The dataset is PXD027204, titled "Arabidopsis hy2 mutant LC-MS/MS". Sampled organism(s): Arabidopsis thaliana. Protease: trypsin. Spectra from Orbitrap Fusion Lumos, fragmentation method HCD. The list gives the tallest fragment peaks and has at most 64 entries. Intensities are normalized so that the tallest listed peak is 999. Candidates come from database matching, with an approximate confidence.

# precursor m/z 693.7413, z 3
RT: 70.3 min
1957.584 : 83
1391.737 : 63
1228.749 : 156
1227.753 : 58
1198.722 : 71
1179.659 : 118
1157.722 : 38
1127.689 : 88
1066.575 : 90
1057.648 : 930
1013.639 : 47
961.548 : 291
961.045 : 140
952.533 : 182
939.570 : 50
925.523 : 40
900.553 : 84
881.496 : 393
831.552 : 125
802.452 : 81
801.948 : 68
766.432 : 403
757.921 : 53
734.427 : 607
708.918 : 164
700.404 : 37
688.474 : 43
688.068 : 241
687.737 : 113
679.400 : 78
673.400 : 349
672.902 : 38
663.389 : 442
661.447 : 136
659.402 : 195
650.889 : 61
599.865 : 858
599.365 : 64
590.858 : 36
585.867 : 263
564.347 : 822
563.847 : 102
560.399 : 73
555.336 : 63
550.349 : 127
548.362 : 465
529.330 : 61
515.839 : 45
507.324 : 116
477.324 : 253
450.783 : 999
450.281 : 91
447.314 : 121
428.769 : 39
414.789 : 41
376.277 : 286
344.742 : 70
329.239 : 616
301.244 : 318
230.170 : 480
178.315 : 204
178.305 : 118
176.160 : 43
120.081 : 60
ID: [TMT6plex]-K[TMT6plex]TPDLNAFADATK[TMT6plex] (very strong)
Modified residues: a TMT 6/10/11-plex tag on the N-terminus, a TMT 6/10/11-plex tag on K1 and a TMT 6/10/11-plex tag on K13; Molecular formula: C85[13C]12H158N19[15N]3O27; Calculated monoisotopic mass: 2078.1980 Da; Error: +1.9 ppm
Fragment annotation: 376.277: y(1), 477.324: y(2), 548.362: y(3), 663.389: y(4), 734.427: y(5), 881.496: y(6), 952.533: y(7), 1066.575: y(8), 1179.659: y(9), 1391.737: y(11), 688.474: b(2), 344.742: b(2)^2, 900.553: b(4), 450.783: b(4)^2, 1013.639: b(5), 507.324: b(5)^2, 1127.689: b(6), 564.347: b(6)^2, 1198.722: b(7), 599.865: b(7)^2, 673.400: b(8)^2, 708.918: b(9)^2, 766.432: b(10)^2, 801.948: b(11)^2, 555.336: b(6)-H2O^2, 590.858: b(7)-H2O^2, 700.404: b(9)-NH3^2, 757.921: b(10)-NH3^2, 687.737: p-H2O^3, 688.068: p-NH3^3, 120.081: imm(F), 230.170: cleaved tag, 802.452: b(11)^2 iso1